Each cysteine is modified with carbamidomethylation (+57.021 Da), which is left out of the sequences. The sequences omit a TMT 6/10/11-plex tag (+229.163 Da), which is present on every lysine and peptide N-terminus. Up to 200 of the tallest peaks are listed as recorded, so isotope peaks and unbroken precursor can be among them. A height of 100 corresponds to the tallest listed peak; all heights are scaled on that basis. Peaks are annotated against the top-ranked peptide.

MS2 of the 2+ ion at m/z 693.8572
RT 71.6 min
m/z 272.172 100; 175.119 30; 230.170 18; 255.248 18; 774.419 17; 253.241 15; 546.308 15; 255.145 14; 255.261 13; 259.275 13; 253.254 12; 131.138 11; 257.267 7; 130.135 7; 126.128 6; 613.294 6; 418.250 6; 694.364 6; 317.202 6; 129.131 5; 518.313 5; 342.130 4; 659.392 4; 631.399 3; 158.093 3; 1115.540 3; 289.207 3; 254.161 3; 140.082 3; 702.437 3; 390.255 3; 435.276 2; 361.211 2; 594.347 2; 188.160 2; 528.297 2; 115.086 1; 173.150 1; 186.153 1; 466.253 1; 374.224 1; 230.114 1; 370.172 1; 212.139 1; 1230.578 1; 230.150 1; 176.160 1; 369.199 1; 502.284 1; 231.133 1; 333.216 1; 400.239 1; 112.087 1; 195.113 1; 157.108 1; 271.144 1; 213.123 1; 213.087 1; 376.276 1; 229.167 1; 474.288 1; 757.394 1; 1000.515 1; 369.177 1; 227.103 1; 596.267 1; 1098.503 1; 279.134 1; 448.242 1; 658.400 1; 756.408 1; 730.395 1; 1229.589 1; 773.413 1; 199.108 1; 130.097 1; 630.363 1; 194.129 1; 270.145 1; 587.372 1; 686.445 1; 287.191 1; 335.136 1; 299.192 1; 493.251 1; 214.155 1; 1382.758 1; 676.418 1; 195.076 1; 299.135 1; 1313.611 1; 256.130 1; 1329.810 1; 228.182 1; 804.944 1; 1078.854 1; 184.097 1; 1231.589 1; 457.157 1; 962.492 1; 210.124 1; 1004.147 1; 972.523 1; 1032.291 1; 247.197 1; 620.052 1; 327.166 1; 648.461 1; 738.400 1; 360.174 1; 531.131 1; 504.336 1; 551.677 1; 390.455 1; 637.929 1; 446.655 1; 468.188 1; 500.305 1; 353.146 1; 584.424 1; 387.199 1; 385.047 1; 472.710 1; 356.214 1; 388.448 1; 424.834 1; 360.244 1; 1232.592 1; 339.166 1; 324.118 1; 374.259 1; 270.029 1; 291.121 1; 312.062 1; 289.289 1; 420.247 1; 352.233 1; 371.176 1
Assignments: 112.087 -> imm R-NH3, 126.128 -> tag reporter, 129.131 -> tag reporter, 130.135 -> tag reporter, 131.138 -> tag reporter, 157.108 -> y1-H2O, 158.093 -> y1-NH3, 175.119 -> y1, 199.108 -> internal PE-CO, 213.087 -> internal DP, 227.103 -> internal PE, 230.114 -> internal TQ, 230.170 -> intact tag, 254.161 -> y2-H2O, 255.145 -> y2-NH3, 272.172 -> y2, 289.207 -> a1, 317.202 -> b1, 324.118 -> internal DPE-H2O, 342.130 -> internal DPE, 370.172 -> y3-NH3, 371.176 -> y3-NH3 13C, 387.199 -> y3, 390.255 -> a2, 400.239 -> b2-H2O, 418.250 -> b2, 457.157 -> internal DPED, 518.313 -> a3, 528.297 -> b3-H2O, 546.308 -> b3, 596.267 -> y5-NH3, 613.294 -> y5, 631.399 -> a4, 659.392 -> b4, 756.408 -> b5-H2O, 757.394 -> b5-NH3, 774.419 -> b5, 972.523 -> a7, 1000.515 -> b7, 1115.540 -> b8
Call: STQIDPEDPR
Match confidence: very high
Modified residues: only the fixed ones
Chemical formula: C55[13C]4H96N15[15N]O22
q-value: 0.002
Protein match: peptide-methionine (R)-S-oxide reductase (MGAL_10B093982, A0A8B6D5V2)
Position in protein: 182-191
Measured neutral mass: 1385.700 Da
Cleavage: one end was not made by the enzyme
Residues the ladder does not order: P6-E7

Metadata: Sample organism: Mytilus galloprovincialis. Recorded for this sample: material: oocytes; multiplexed conditions: seawater control, DMSO 1.5 M, ethylene glycol 1.5 M, each cryoprotectant with flash freezing or monitored slow freezing; fraction: 1. The protein sample was treated with trypsin for digestion. The spectra were recorded on LTQ Orbitrap Elite.